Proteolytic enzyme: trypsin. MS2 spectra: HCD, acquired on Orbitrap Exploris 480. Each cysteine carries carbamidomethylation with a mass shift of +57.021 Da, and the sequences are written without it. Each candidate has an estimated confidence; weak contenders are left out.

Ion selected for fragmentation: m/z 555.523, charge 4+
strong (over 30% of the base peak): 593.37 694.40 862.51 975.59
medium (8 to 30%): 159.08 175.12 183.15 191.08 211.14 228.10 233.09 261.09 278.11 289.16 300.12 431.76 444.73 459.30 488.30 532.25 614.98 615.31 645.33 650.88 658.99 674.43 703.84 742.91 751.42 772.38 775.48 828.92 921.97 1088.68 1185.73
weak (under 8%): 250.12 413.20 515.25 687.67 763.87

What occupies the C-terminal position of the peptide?
Arginine [R].

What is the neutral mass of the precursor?
It is 2218.063 Da, since (m/z − 1.00728) × 4 gives that value.

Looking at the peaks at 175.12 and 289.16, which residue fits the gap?
The interval measures 114.04 and matches asparagine (N), residue mass 114.04.

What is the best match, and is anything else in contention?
{"ASSMSVLHTSSKDDKLNENR": 0.99}

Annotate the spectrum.
159.08 is b2, 175.12 is y1, 228.10 is b3-H2O, 289.16 is y2, 444.73 is y7++, 515.25 is y13+++, 532.25 is y4, 614.98 is y16+++, 615.31 is y16+++ 13C, 645.33 is y5, 687.67 is y18+++, 703.84 is y12++, 772.38 is y13++, 828.92 is y14++, 921.97 is y16++

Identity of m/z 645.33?
It is y5 at m/z 645.33: the last 5 residues (LNENR), charge 1+.